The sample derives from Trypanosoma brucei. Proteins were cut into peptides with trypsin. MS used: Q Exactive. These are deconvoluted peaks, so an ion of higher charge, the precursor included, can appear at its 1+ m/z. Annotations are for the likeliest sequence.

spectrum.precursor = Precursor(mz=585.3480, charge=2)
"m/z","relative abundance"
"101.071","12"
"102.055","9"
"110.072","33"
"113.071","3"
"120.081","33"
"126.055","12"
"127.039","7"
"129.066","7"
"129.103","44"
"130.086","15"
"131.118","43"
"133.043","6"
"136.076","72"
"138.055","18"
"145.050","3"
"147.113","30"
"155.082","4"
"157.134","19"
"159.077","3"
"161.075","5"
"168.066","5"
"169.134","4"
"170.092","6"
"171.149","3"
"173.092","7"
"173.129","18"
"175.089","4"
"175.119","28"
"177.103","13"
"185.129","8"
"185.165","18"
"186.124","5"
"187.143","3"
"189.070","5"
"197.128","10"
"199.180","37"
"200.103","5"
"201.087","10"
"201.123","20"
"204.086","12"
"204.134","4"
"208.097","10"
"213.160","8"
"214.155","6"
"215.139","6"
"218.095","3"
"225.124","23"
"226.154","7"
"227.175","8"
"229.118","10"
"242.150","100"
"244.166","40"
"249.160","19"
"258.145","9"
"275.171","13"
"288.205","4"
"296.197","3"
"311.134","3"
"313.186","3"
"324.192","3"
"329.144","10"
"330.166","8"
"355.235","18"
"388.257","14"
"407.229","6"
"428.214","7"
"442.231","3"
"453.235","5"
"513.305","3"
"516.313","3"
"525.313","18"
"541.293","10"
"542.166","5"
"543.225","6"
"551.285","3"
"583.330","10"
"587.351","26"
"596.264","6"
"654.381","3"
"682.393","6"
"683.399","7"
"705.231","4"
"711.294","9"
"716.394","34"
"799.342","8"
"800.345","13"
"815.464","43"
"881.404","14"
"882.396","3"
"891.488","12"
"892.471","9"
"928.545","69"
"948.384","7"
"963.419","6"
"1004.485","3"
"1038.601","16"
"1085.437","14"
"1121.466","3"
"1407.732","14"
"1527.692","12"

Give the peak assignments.
147.113: y1+, 275.171: y2+, 388.257: y3+, 516.313: y4+, 587.351: y5+, 716.394: y6+, 815.464: y7+, 928.545: y8+, 242.150: b2+, 355.235: b3+, 654.381: b6+, 129.103: y1-H2O+, 130.086: y1-NH3+, 258.145: y2-NH3+, 1038.601: y9-H2O+, 225.124: b2-NH3+, 214.155: a2+, 311.134: internal-EAQ-H2O, 313.186: internal-AQI, 329.144: internal-EAQ, 428.214: internal-VEAQ, 442.231: internal-EAQI, 101.071: imm Q, 102.055: imm E

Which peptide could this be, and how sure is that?
LQLVEAQIQK
Confidence: high
Not ruled out: none close

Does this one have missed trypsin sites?
No missed sites.

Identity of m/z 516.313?
m/z 516.313 is due to y4+, that is, the last 4 residues (QIQK), charge 1+.

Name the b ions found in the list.
b2, b3 and b6.